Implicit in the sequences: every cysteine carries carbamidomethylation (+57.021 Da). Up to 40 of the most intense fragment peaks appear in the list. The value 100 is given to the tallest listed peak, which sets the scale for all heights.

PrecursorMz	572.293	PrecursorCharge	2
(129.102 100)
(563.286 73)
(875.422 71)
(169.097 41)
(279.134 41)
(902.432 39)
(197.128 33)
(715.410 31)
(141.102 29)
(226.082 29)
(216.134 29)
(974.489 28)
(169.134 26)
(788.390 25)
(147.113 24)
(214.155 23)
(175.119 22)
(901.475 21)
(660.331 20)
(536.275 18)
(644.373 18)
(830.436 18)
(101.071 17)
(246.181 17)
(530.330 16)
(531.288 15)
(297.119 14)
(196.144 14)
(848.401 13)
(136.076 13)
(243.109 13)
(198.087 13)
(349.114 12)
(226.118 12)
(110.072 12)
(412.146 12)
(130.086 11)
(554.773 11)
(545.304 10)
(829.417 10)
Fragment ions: 101.07 (a_1) | 175.12 (y_1) | 214.16 (a_2) | 531.29 (y_4) | 563.29 (parent-H2O++) | 660.33 (y_5) | 788.39 (y_6) | 902.43 (y_7)
Best hit: QINQEELNR 99%
Modifications: none | Elemental formula: C46H78N16O18 | Theoretical neutral mass: 1142.5680 Da | Matched intensity: 24% | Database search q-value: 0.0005

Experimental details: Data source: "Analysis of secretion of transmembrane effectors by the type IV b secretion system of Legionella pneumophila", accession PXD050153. The material is from Legionella pneumophila. Proteolysis: trypsin. Fragment spectra were generated by HCD and measured on Q Exactive.